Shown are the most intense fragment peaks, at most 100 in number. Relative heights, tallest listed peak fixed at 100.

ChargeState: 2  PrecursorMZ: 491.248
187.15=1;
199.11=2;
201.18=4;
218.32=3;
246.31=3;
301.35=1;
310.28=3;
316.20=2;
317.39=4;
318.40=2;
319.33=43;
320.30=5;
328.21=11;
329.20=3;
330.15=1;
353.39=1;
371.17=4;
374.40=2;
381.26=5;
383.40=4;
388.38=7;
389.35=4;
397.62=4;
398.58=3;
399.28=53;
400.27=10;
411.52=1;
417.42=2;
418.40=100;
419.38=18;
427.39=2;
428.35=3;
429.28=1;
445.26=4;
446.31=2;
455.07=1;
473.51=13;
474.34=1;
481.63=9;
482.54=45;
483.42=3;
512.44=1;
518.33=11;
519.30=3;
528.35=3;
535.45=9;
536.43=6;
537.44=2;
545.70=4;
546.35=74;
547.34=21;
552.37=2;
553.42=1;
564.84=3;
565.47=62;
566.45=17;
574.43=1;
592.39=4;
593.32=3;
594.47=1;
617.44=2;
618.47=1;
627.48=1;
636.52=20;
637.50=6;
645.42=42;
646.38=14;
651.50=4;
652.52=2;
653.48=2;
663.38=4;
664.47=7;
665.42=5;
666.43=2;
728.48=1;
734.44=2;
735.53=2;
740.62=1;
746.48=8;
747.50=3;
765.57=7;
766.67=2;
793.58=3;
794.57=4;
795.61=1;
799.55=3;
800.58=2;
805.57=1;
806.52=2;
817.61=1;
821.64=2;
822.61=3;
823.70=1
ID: ESEAFVTAK (99%)
Explained intensity: 72%
Observed mass: 980.481 Da
Stretches of unproven order: E1-S2, A8-K9
Ions assigned: 218.32 = y_2, 319.33 = y_3, 328.21 = b_3-H2O, 399.28 = b_4-H2O, 400.27 = b_4-H2O iso1, 417.42 = b_4, 418.40 = y_4, 419.38 = y_4 iso1, 482.54 = prec-H2O 2+, 546.35 = b_5-H2O, 547.34 = b_5-H2O iso1, 565.47 = y_5, 566.45 = y_5 iso1, 636.52 = y_6, 637.50 = y_6 iso1, 645.42 = b_6-H2O, 646.38 = b_6-H2O iso1, 663.38 = b_6, 746.48 = b_7-H2O, 765.57 = y_7, 766.67 = y_7 iso1

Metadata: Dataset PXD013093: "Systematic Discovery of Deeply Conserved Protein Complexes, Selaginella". Organism of origin: Selaginella moellendorffii. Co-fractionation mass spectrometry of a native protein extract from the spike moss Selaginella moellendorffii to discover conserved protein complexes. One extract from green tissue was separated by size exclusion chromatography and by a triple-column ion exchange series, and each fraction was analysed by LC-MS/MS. Proteins were digested with trypsin. Instrument of acquisition: Orbitrap Fusion Lumos. Fragment m/z values are accurate only to about 0.5.